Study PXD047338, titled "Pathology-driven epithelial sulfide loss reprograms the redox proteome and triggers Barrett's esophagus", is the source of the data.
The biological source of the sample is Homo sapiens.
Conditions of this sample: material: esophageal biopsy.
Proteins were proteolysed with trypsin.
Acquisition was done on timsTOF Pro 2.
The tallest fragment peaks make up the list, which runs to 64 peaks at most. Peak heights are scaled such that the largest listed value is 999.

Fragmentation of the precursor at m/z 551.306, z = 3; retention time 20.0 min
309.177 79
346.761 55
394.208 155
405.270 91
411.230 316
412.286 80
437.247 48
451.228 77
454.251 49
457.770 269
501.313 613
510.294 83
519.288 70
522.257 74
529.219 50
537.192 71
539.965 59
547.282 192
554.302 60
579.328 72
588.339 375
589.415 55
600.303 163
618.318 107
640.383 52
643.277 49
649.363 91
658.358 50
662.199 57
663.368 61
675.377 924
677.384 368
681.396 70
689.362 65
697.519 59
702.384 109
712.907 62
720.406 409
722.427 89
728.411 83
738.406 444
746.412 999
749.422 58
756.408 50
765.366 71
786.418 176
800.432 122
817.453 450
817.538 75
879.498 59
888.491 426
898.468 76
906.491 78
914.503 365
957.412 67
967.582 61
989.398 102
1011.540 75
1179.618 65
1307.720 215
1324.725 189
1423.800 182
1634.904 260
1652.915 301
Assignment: EVVKGPGAPAASSPTRK (prob. 99%)
Modifications: none
Molecular formula: C71H122N22O23
Monoisotopic mass: 1650.9053 Da
Cleavages seen: 8 of 16
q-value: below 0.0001
Organism: Homo sapiens
Order taken from the database: E1-V2, K4-A8, P14-K17
Annotation:
mz,ion
746.412,y7
675.377,y6
501.313,y4
817.453,y8
738.406,b8
888.491,b10-H2O
720.406,b8-H2O
588.339,y5
914.503,y9
1307.720,y14-NH3
1324.725,y14
1423.800,y15
394.208,internal PGAPA
800.432,y8-NH3
649.363,b7-H2O
728.411,y7-H2O
906.491,b10
1179.618,y13-NH3
658.358,y6-NH3